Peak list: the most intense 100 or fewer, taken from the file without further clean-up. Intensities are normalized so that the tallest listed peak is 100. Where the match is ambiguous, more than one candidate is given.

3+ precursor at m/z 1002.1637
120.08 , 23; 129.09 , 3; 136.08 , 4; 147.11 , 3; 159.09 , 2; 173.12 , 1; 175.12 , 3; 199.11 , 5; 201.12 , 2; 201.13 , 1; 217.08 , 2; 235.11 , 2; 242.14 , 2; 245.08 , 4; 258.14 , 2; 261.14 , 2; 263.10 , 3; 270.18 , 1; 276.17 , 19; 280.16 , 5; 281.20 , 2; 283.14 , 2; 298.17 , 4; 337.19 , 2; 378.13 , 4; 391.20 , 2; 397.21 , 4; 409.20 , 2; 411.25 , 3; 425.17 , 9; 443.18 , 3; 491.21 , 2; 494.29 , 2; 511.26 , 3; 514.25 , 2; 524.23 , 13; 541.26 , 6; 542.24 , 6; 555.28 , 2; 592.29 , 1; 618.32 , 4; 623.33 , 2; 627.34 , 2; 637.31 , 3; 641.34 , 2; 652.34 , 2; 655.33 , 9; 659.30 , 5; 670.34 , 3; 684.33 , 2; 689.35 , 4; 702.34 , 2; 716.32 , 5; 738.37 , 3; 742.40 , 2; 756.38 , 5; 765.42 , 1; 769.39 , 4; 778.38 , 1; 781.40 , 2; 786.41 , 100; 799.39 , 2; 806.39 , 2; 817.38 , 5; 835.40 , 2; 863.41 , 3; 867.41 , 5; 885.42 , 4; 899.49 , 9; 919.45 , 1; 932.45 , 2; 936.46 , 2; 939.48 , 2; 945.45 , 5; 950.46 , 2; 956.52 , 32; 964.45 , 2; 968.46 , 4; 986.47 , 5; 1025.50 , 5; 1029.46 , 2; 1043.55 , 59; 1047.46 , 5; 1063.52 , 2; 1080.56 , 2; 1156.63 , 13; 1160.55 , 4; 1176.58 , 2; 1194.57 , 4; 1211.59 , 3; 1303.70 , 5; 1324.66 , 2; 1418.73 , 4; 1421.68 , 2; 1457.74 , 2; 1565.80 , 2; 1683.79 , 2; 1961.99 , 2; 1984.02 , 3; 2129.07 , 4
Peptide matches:
#1 DEPTVLTETGPALDFDFISGLPANLDTR (confidence 99%)
Molecular formula: C133H206N32O47
Intensity explained: 72%
Bonds covered: 23 of 27
Precursor neutral mass: 3003.469 Da
Ion assignments: y1 = 175.12, y2 = 276.17, y3 = 391.20, y5 = 618.32, y6 = 689.35, y7 = 786.41, y8 = 899.49, y9 = 956.52, y10 = 1043.55, y11 = 1156.63, y12 = 1303.70, y13 = 1418.73, y14 = 1565.80, y18 = 1961.99, b2 = 245.08, b4 = 443.18, b5 = 542.24, b6 = 655.33, b7 = 756.38, b8 = 885.42, b9 = 986.47, b12 = 1211.59, b13 = 1324.66, y7-NH3 = 769.39, b5-H2O = 524.23, b6-H2O = 637.31, b7-H2O = 738.37, b8-H2O = 867.41, b9-H2O = 968.46, b14-H2O = 1421.68, b16-H2O = 1683.79, a2 = 217.08, a5 = 514.25, a6 = 627.34, TV internal = 201.12, DF-CO internal = 235.11, DF internal = 263.10, PAN internal = 283.14, DFD internal = 378.13, PALD internal = 397.21, LDFD internal = 491.21, PALDFD internal = 659.30, immonium F = 120.08

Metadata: Enzymatic digestion was performed using trypsin.